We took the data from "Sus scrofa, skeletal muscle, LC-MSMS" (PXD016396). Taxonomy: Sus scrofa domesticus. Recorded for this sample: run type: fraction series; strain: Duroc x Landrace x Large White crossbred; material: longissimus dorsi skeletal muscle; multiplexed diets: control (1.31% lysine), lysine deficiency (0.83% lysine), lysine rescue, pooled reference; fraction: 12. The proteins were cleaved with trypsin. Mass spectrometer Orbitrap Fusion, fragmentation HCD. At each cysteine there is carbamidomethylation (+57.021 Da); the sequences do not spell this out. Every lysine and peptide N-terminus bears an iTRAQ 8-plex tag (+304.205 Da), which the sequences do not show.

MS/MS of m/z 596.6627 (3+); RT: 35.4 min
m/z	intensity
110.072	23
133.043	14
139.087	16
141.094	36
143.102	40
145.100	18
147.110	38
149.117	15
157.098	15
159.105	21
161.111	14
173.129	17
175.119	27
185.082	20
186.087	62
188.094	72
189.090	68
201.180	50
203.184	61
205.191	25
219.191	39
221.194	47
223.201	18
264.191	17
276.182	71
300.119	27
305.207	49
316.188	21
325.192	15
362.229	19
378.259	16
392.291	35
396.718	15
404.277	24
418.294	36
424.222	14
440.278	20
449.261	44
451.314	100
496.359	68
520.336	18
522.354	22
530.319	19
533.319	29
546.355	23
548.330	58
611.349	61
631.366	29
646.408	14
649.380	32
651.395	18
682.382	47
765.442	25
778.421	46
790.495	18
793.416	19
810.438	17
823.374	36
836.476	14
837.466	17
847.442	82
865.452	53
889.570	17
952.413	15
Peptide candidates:
1) GSVTESIQACK - 50%
2) GSVTESLQACK - 50%
The I/L forms fit the peaks equally well.
Ions assigned for the first candidate: 451.314 [y1 +K], 611.349 [y2 +C], 682.382 [y3 +A], 810.438 [y4 +Q], 362.229 [b1 +G], 449.261 [b2 +S], 548.330 [b3 +V], 649.380 [b4 +T], 778.421 [b5 +E], 865.452 [b6 +S], 793.416 [y4-17], 530.319 [b3-18], 631.366 [b4-18], 847.442 [b6-18], 520.336 [a3], 133.043 [immonium C(cam)]